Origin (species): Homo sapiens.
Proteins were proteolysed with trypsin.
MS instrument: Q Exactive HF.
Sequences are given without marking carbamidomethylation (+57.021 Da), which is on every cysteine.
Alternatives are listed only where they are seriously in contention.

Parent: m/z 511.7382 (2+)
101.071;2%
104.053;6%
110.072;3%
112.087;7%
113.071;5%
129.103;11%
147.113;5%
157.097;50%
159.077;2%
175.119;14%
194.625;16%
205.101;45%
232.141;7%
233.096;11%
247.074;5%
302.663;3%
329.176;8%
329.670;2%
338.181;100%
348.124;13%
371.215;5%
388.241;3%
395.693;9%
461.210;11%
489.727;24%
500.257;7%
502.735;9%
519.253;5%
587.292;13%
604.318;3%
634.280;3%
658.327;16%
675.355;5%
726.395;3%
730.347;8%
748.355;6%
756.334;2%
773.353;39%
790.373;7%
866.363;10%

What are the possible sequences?
TMDASERGR (99%)

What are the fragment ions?
  104.053 imm(M)
  112.087 imm(R-NH3)
  159.077 int. AS
  175.119 y1
  205.101 a2
  232.141 y2
  233.096 b2
  247.074 int. MD
  302.663 y5^2+
  329.176 y6-H2O^2+
  329.670 y6-NH3^2+
  338.181 y6^2+
  348.124 b3
  371.215 y3-NH3
  388.241 y3
  395.693 y7^2+
  461.210 y8^2+
  500.257 y4-NH3
  502.735 p-H2O^2+
  587.292 y5-NH3
  604.318 y5
  658.327 y6-NH3
  675.355 y6
  773.353 y7-NH3
  790.373 y7